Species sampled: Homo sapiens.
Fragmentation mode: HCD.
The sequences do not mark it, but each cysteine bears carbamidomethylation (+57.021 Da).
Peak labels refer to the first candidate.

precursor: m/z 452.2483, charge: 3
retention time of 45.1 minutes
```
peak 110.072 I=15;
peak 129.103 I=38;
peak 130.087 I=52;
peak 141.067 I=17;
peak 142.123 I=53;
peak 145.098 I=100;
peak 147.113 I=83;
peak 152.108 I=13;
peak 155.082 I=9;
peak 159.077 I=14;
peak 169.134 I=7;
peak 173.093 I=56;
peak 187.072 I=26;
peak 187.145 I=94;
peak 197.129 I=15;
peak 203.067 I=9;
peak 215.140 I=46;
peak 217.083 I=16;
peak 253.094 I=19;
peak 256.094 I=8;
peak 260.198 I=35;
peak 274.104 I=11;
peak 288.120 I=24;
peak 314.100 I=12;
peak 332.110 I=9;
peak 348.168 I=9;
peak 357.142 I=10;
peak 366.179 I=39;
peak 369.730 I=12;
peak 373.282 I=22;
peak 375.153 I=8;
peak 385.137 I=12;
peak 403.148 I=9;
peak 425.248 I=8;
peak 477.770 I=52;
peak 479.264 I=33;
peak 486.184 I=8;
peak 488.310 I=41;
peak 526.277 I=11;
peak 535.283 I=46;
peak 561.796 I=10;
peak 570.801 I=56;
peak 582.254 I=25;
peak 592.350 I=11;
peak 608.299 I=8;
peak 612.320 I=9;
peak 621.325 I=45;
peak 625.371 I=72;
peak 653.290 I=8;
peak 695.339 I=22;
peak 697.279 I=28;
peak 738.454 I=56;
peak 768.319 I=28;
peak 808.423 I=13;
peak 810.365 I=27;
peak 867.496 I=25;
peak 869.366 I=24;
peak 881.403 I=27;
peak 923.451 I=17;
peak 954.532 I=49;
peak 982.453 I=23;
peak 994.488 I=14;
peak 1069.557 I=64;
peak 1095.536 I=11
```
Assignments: y1 +K (147.11), y2 +I (260.20), y3 +I (373.28), y3 2+ (187.15), y4 +D (488.31), y5 +H (625.37), y6 +L (738.45), y6 2+ (369.73), y7 +E (867.50), y8 +S (954.53), y8 2+ (477.77), y9 +D (1069.56), y9 2+ (535.28), y10 2+ +A (570.80), y11 2+ +T (621.33), b2 +IT (215.14), b9 (982.45), b10 +I (1095.54), y1-H2O (129.10), y1-NH3 (130.09), y7-H2O 2+ (425.25), y9-H2O 2+ (526.28), y10-H2O 2+ (561.80), y11-H2O 2+ (612.32), b2-H2O (197.13), internal TA-CO (145.10), internal TA-H2O (155.08), internal AD-CO (159.08), internal TA (173.09), internal AD (187.07), internal DS (203.07), internal SE (217.08), internal HD (253.09), internal ADS-H2O (256.09), internal ADS (274.10), internal TAD (288.12), internal DSE-H2O (314.10), internal DSE (332.11), internal LHD (366.18), internal TADS (375.15), internal ADSE (403.15), internal LHDI (479.26), imm(H) (110.07)
Putative peptide: ITADSELHDIIK
Estimated probability: 0.99
Runners-up: -
Modifications: none; Precursor mass error: +6.7 ppm; Source protein: Probable methyltransferase-like protein 25 (METTL25, Q8N6Q8); Location: 363-374; Organism: Homo sapiens; Residues the ladder does not order: none